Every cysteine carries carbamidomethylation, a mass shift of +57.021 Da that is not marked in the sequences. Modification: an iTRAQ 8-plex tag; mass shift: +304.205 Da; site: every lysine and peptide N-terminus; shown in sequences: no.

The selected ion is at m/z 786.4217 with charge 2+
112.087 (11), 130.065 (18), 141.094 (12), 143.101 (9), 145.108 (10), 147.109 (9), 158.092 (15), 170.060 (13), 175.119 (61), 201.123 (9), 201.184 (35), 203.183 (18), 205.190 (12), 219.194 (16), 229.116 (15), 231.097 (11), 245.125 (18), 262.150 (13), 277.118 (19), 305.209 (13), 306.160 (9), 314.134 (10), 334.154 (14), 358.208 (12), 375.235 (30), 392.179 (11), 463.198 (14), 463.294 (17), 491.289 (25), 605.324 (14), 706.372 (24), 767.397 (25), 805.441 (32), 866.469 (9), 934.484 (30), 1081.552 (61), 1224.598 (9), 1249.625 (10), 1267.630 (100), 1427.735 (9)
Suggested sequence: WFEVTTELSR, probability 0.99
Modifications: only the fixed ones
Precursor mass error: -0.6 ppm
Intensity explained: 56%
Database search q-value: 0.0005
Protein: Uncharacterized protein (PTTT1_LOCUS10776, A0A8J9S4S7)
Protein positions: 111-120
Order taken from the database: T6-E7
Peak labels: Imm-R-NH3 (112.087); y1-NH3 (158.092); y1 (175.119); VT internal (201.123); EV internal (229.116); TE internal (231.097); y2-NH3 (245.125); y2 (262.150); FE internal (277.118); y3-NH3 (358.208); y3 (375.235); a1 (463.294); b1 (491.289); y5 (605.324); y6 (706.372); b3 (767.397); y7 (805.441); b4 (866.469); y8 (934.484); y9 (1081.552)

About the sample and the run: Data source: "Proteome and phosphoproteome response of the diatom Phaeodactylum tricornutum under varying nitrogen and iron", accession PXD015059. The origin of the sample is Phaeodactylum tricornutum. Sample conditions: material: cells. enzyme=trypsin. Analysis was carried out on LTQ Orbitrap Velos.